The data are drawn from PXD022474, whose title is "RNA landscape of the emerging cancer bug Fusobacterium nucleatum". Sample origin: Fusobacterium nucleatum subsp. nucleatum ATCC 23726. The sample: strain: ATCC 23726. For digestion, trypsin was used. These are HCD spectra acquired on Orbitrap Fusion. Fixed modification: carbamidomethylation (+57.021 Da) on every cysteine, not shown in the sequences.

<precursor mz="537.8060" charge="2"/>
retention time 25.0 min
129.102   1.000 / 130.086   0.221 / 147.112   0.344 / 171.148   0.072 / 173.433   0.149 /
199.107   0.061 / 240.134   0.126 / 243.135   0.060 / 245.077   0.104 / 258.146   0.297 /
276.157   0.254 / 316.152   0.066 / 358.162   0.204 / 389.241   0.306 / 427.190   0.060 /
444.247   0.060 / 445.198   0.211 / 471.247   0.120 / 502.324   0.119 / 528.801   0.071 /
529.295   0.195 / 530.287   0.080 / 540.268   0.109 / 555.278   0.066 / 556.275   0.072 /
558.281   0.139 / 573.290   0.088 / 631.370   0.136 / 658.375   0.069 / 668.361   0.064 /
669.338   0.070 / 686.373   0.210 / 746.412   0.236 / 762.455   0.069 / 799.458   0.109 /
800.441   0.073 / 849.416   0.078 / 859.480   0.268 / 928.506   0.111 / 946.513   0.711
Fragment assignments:
- y1, 147.112
- y2, 276.157
- y3, 389.241
- y4, 502.324
- y5, 631.370
- y7, 859.480
- y8, 946.513
- b4, 444.247
- b5, 573.290
- b6, 686.373
- b7, 799.458
- b8, 928.506
- y1-H2O, 129.102
- y1-NH3, 130.086
- y2-H2O, 258.146
- b2-NH3, 199.107
- b5-H2O, 555.278
- b6-H2O, 668.361
- a6, 658.375
- prec-H2O^2, 528.801
- prec-NH3^2, 529.295
- int. EI, 243.135
- int. DE, 245.077
- int. SLD, 316.152
- int. LDE, 358.162
- int. LDEI, 471.247
Putative peptide: KSLDEILEK (confidence 0.99)
Molecular formula: C47H83N11O17; Calculated monoisotopic mass: 1073.5968 Da; Bonds covered: 7 of 8; From protein: DNA-directed RNA polymerase subunit alpha (rpoA, Q8RE44); Residues whose order the peaks leave open: L3-D4